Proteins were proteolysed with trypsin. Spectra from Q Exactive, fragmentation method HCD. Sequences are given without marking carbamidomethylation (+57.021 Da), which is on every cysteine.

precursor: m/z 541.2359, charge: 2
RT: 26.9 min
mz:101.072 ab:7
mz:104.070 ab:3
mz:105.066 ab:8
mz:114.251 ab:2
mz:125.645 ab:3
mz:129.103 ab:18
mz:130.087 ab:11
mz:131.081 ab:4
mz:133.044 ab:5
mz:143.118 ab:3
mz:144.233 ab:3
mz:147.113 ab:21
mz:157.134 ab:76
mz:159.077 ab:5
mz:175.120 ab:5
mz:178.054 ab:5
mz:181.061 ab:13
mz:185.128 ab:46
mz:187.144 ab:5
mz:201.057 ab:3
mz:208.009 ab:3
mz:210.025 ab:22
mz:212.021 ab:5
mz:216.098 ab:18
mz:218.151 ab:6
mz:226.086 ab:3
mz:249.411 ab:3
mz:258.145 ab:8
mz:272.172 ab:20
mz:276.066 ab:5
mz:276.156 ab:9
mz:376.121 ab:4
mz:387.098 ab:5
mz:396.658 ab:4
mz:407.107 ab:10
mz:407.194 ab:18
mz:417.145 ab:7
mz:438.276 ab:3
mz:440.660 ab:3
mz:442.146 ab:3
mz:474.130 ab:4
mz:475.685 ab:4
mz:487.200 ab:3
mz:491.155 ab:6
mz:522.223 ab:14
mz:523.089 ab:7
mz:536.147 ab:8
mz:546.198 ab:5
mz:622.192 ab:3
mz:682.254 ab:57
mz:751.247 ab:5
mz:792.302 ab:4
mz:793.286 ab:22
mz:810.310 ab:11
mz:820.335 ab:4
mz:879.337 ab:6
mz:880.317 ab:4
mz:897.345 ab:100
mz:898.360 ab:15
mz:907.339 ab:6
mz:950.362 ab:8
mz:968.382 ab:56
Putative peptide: LASQCDMEK, almost certain
PTMs: only the fixed ones
Molecular formula: C42H72N12O17S2
Precursor mass error: -0.7 ppm
Backbone bonds with an ion: 8 of 8
Measured neutral mass: 1080.457 Da
Order taken from the database: none
Assignments:
- 101.072: Q immonium
- 129.103: y1-H2O
- 130.087: y1-NH3
- 131.081: int(AS-CO)
- 133.044: C(cam) immonium
- 147.113: y1
- 157.134: a2
- 159.077: int(AS)
- 185.128: b2
- 216.098: int(SQ)
- 258.145: y2-H2O
- 276.066: int(CD)
- 276.156: y2
- 396.658: y6-H2O++
- 407.107: int(CDM)
- 407.194: y3
- 440.660: y7-NH3++
- 475.685: y8-H2O++
- 491.155: int(SQCD)
- 522.223: y4
- 536.147: int(CDME)
- 682.254: y5
- 792.302: y6-H2O
- 793.286: y6-NH3
- 810.310: y6
- 879.337: y7-H2O
- 880.317: y7-NH3
- 897.345: y7
- 950.362: y8-H2O
- 968.382: y8